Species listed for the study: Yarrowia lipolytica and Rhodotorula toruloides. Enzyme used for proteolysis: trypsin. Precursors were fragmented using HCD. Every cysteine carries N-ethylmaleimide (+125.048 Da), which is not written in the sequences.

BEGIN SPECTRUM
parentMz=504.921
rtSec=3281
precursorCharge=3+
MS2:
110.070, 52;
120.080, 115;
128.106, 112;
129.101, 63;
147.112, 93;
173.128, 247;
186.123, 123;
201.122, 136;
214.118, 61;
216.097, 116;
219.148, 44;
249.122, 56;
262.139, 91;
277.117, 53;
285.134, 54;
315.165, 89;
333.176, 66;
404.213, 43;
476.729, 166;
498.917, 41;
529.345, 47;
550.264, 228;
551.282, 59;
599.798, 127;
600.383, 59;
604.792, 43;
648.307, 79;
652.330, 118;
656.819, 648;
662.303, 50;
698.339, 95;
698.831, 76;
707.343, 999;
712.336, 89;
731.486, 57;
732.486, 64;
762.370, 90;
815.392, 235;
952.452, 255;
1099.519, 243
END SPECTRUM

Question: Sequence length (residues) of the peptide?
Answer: Residue count: 13.

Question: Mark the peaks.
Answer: y12 2+ (707.343) | y11 2+ (656.819) | y8 (952.452) | a2 (173.128) | y9 (1099.519) | y7 (815.392) | y9 2+ (550.264) | y8 2+ (476.729) | b2 (201.122) | y10 2+ (599.798) | NV-CO internal (186.123) | y6 (652.330) | TN internal (216.097) | imm. F (120.080) | y12-H2O 2+ (698.339) | y1 (147.112) | y2 (262.139) | b3 (315.165) | y11-NH3 2+ (648.307) | y12-NH3 2+ (698.831) | y3 (333.176) | y1-H2O (129.101) | NV internal (214.118) | y5 (551.282) | TF internal (249.122) | FH internal (285.134) | imm. H (110.070) | y4 (404.213) | parent-H2O 3+ (498.917)

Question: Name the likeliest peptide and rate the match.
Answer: VTNVFHYTFAADK (firm)